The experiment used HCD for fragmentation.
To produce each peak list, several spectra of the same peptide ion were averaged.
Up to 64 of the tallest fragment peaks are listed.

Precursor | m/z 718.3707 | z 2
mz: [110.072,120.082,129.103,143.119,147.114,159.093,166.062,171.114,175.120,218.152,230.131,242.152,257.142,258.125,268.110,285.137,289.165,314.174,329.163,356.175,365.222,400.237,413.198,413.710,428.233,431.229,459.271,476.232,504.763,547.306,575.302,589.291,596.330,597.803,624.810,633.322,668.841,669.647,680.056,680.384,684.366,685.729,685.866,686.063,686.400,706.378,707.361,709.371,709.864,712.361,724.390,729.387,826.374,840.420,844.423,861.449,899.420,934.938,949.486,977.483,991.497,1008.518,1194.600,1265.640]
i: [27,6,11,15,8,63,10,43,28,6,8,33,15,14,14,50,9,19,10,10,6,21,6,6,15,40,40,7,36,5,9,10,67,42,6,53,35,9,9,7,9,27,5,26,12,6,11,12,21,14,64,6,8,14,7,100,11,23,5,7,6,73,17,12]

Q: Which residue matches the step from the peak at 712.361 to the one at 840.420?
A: A difference of 128.059 is observed; it matches glutamine (Q), residue mass 128.059.

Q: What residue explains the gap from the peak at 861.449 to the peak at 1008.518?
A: Here the gap is 147.069, a match for phenylalanine (F) with its residue mass of 147.068.

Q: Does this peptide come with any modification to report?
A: No.

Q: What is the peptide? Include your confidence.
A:
#1 VAAWFHQHGLNR [99%]

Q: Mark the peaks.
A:
  861.449 y7
  1008.518 y8
  596.330 y5
  724.390 y6
  159.093 imm(W)
  633.322 y10++
  285.137 internal FH
  171.114 b2
  597.803 y9++
  459.271 y4
  431.229 y7++
  504.763 y8++
  668.841 y11++
  242.152 b3
  175.120 y1
  110.072 imm(H)
  709.864 precursor-NH3++
  400.237 a4
  1194.600 y9
  428.233 b4
  143.119 a2
  257.142 internal FH-CO
  712.361 b6
  840.420 b7
  258.125 internal AW
  1265.640 y10
  709.371 precursor-H2O++
  707.361 y6-NH3
  589.291 y9-NH3++
  329.163 internal AAW
  289.165 y2
  575.302 b5
  684.366 a6
  230.131 internal AW-CO
  844.423 y7-NH3
  977.483 b8
  476.232 internal AAWF
  624.810 y10-NH3++
  991.497 y8-NH3
  120.082 imm(F)
  413.198 internal FHQ
  547.306 a5
  949.486 a8

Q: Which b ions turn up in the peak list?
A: b2, b3, b4, b5, b6, b7 and b8.

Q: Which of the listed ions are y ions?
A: y1, y2, y4, y5, y6, y7, y8, y9, y10 and y11.

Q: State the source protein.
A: Pseudouridine kinase (psuK, P30235), residues 208 to 219.